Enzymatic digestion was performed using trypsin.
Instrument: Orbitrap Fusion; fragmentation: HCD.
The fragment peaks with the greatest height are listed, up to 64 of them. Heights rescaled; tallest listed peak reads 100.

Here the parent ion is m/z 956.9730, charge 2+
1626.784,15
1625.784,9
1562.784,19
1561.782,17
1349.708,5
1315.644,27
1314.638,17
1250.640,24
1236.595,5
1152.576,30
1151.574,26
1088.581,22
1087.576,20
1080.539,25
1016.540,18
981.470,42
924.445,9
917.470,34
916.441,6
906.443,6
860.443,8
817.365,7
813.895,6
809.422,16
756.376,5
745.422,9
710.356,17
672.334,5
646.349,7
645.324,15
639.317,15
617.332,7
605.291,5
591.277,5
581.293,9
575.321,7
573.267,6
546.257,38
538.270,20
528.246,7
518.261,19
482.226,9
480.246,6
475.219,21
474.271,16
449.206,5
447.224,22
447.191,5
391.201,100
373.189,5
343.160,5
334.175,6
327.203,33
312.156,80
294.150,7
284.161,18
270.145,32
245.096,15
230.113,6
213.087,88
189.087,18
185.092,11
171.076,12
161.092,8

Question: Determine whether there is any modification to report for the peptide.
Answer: Yes, this peptide has oxidation on M17.

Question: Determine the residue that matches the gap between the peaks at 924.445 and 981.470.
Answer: The residue mass of glycine (G) is 57.021, which matches the gap of 57.025.

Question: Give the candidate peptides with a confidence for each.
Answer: TSVPDVYAVGDVATFPM[+15.9949]K - confident

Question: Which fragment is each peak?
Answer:
161.09  a2
171.08  b2-H2O
189.09  b2
270.15  b3-H2O
284.16  SVP internal
294.15  y2
312.16  VPD internal
327.20  y3-CH4SO
334.18  VYA internal
343.16  AVGD internal
373.19  y3-H2O
391.20  y3
449.21  DVYA internal
474.27  y4-CH4SO
475.22  PDVY internal
482.23  b5-H2O
538.27  y4
546.26  PDVYA internal
575.32  y5-CH4SO
581.29  b6-H2O
639.32  y5
645.32  PDVYAV internal
710.36  y6
745.42  y7-CH4SO
809.42  y7
906.44  y17^2+
917.47  y9-CH4SO
924.45  y8
981.47  y9
1016.54  y10-CH4SO
1080.54  y10
1087.58  y11-CH4SO
1088.58  y11-CH4SO iso1
1151.57  y11
1152.58  y11 iso1
1250.64  y12-CH4SO
1314.64  y12
1349.71  y13-CH4SO
1561.78  y15-CH4SO
1562.78  y15-CH4SO iso1
1625.78  y15
1626.78  y15 iso1

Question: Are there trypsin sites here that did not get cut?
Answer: No missed sites.